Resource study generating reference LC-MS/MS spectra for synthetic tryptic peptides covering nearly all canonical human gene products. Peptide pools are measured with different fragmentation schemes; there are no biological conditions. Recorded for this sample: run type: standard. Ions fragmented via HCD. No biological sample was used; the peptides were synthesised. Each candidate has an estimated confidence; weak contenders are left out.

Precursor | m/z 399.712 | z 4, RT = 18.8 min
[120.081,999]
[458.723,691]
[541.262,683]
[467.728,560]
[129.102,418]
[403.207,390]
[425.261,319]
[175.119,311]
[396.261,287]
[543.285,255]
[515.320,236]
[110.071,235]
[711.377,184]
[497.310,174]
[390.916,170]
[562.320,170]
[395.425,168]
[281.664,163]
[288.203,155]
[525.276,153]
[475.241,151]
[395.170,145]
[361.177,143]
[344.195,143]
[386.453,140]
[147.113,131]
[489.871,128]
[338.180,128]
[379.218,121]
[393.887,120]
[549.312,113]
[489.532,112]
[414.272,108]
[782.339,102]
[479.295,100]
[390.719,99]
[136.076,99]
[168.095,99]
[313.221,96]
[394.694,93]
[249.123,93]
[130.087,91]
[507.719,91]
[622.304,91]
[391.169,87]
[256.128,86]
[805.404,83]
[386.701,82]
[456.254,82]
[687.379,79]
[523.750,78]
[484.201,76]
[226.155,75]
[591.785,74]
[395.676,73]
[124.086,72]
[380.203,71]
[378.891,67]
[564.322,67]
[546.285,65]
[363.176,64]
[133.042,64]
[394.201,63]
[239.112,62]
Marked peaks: {"immonium F": 120.08, "y7-H2O++": 458.72, "y8++": 541.26, "y7++": 467.73, "y6++": 403.21, "y3": 425.26, "y1": 175.12, "b4-H2O": 396.26, "b5": 515.32, "immonium H": 110.07, "b5-H2O": 497.31, "y4": 562.32, "y4++": 281.66, "y2": 288.20, "y8+++": 361.18, "b4": 414.27, "b3": 313.22, "y6-NH3++": 394.69, "internal-TF": 249.12, "y6": 805.40, "y9++": 591.79, "y6-H2O++": 394.20}
Rank 1: KALTTFENEHHIR
Match confidence: 99%
Modified residues: none
Molecular formula: C70H110N22O21
Explained intensity: 56%
Observed mass: 1594.819 Da
Stretches of unproven order: K1-L3, N8-E9